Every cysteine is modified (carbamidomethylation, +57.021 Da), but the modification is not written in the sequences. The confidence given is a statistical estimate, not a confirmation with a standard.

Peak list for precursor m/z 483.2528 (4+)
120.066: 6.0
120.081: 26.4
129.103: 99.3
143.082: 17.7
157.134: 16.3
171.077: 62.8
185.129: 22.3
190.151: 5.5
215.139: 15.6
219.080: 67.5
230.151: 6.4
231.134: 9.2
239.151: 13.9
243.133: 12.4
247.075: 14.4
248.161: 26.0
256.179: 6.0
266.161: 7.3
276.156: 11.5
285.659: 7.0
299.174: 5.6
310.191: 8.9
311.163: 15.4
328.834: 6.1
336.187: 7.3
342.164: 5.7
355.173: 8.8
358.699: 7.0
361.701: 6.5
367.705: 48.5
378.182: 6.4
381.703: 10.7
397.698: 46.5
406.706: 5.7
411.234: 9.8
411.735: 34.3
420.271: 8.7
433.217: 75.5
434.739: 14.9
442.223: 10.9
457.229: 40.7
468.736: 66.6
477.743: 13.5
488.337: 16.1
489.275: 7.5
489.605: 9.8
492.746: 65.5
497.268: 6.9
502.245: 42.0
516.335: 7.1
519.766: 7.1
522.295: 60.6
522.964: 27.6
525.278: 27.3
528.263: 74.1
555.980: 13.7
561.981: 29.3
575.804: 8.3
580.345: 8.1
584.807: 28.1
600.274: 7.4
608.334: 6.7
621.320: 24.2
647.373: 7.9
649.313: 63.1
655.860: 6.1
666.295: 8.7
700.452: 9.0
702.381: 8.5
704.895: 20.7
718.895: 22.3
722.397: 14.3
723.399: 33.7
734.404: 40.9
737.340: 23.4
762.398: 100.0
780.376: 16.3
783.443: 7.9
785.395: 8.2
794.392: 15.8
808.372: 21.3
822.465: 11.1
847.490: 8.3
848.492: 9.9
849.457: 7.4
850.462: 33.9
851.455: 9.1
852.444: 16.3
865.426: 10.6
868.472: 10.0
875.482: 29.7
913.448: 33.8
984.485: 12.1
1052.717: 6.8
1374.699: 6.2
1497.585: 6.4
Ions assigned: y1+ (120.066), y2+ (248.161), y6+ (785.395), y8+ (913.448), y8++ (457.229), y9+ (984.485), y9++ (492.746), y9+++ (328.834), y10++ (528.263), y11++ (584.807), y15+++ (561.981), b2+ (247.075), b4+ (502.245), b5+ (649.313), b6+ (762.398), b6++ (381.703), b7+ (875.482), y2-H2O+ (230.151), y2-NH3+ (231.134), y11-H2O++ (575.804), a2+ (219.080), a5+ (621.320), a6+ (734.404), a7+ (847.490), F immonium (120.081)
What it could be:
* DMVRFLLAAGADREHKT	99%
Modified residues: none
Molecular formula: C83H136N26O25S
Mass error: -3.6 ppm
Bond coverage: 10 of 16
Taxon: Trichoplusia ni
Measured neutral mass: 1928.982 Da
Stretches of unproven order: D1-M2, V3-R4, G10-A11, D12-H15

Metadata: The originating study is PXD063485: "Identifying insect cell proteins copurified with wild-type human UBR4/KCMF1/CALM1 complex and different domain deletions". Origin (species): Trichoplusia ni. Sample conditions: strain: High Five cells; material: purified recombinant human UBR4/KCMF1/CALM1 complex with copurified insect proteins; extract: HisTrap affinity and size-exclusion purification. Digestion: Asp-N. MS2 spectra: HCD, acquired on Orbitrap Exploris 480.